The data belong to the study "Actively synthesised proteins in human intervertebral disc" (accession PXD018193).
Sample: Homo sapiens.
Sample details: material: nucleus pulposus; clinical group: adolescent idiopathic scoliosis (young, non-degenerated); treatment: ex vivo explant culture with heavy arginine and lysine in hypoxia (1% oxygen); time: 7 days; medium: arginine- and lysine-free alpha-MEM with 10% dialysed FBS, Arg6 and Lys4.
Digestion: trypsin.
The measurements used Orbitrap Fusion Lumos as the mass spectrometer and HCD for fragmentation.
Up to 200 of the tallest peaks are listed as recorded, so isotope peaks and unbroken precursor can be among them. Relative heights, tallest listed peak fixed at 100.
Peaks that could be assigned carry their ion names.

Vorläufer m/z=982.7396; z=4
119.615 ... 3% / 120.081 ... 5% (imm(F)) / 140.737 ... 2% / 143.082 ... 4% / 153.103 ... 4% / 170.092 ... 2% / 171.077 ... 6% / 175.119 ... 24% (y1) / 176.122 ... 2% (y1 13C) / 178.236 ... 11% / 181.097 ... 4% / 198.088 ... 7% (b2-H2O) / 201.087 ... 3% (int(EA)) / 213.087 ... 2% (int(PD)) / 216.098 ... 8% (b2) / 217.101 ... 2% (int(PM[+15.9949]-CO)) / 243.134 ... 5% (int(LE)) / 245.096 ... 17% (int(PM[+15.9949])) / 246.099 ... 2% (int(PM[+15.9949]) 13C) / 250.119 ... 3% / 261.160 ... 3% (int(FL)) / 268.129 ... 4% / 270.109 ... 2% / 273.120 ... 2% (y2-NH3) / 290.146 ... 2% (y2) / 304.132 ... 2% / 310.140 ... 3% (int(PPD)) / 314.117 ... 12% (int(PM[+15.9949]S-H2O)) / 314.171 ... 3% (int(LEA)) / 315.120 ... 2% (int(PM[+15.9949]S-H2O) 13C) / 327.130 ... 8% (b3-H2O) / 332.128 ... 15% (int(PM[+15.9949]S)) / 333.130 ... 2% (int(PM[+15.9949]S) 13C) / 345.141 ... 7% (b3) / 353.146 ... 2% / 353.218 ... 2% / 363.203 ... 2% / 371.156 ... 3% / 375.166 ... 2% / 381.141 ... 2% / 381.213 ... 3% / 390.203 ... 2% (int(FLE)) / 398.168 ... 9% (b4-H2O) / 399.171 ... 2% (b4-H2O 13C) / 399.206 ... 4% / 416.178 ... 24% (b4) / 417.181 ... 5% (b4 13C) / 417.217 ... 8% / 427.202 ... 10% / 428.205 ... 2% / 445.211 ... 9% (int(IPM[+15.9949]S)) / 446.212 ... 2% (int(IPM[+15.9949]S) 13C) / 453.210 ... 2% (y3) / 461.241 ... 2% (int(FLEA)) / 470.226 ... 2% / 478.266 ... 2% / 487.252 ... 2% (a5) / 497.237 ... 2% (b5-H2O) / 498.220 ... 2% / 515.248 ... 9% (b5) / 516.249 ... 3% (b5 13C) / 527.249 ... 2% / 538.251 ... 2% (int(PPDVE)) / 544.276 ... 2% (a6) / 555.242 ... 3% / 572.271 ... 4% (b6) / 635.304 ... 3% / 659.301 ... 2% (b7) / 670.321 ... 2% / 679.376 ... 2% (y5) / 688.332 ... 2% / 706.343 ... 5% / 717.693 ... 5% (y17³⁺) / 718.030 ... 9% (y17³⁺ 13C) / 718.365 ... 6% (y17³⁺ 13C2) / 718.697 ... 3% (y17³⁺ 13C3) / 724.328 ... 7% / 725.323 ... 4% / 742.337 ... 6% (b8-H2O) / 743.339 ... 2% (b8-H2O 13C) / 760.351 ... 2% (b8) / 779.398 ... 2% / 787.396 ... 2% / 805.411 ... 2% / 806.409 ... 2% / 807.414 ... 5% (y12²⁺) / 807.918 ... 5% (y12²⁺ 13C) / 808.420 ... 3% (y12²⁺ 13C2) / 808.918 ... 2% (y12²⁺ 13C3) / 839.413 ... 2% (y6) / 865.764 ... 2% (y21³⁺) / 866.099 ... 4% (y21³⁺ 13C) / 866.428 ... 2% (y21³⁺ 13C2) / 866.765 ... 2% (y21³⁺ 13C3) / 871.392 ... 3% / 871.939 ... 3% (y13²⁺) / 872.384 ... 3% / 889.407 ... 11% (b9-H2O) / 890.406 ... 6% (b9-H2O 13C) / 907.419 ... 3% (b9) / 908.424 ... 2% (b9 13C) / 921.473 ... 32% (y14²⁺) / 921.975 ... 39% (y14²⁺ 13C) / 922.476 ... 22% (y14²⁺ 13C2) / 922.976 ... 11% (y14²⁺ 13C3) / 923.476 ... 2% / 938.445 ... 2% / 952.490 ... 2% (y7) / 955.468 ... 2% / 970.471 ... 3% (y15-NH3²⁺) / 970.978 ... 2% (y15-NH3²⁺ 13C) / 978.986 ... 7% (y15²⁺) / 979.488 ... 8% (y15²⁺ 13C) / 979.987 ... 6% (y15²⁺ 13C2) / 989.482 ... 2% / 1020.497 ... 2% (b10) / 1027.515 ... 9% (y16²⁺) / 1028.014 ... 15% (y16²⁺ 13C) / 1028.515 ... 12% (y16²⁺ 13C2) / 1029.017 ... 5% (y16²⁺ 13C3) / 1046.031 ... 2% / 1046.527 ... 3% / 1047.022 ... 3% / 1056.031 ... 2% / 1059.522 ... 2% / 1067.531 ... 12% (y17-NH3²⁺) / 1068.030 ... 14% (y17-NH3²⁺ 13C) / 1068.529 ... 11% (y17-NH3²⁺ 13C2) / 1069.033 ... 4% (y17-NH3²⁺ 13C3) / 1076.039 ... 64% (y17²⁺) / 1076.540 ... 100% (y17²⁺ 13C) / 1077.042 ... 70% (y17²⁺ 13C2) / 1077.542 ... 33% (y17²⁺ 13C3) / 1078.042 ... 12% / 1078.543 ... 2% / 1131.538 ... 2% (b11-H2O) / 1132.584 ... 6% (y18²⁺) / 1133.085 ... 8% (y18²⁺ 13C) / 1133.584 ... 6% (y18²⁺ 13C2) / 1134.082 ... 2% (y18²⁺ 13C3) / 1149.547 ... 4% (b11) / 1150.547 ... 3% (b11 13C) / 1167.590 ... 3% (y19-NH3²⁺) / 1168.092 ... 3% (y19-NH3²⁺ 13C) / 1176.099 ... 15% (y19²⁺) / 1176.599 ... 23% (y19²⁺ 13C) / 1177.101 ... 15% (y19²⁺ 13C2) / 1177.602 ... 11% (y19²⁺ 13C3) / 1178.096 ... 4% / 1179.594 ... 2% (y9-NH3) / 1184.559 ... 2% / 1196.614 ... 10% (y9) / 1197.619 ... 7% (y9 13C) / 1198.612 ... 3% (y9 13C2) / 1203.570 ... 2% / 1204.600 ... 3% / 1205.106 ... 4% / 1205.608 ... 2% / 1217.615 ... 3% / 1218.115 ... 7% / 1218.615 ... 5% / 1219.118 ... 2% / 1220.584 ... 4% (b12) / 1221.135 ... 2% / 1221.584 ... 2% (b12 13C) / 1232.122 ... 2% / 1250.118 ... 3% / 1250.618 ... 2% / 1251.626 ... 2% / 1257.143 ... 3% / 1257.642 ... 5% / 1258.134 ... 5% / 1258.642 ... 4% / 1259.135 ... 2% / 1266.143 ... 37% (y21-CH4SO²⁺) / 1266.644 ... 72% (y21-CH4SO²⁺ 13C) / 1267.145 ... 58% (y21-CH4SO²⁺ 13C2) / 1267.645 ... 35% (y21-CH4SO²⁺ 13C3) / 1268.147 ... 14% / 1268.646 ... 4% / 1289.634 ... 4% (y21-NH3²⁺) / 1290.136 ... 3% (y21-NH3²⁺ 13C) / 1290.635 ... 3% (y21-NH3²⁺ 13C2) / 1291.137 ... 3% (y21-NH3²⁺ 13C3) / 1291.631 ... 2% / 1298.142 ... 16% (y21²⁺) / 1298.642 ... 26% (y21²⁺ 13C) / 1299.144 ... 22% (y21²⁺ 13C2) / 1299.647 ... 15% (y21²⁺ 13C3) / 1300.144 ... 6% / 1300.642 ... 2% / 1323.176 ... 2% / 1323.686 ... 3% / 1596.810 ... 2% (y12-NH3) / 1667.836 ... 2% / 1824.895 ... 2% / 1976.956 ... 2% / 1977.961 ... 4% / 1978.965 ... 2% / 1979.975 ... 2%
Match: [+57.0215]-GTEAVGSTFLEAIPM[+15.9949]SLPPDVEFNRPFLC[+57.0215]ILYDR (low) / [+57.0215]-GTEAVGSTFLEAIP[+15.9949]MSLPPDVEFNRPFLC[+57.0215]ILYDR (very low)
Neutral mass: 3926.929 Da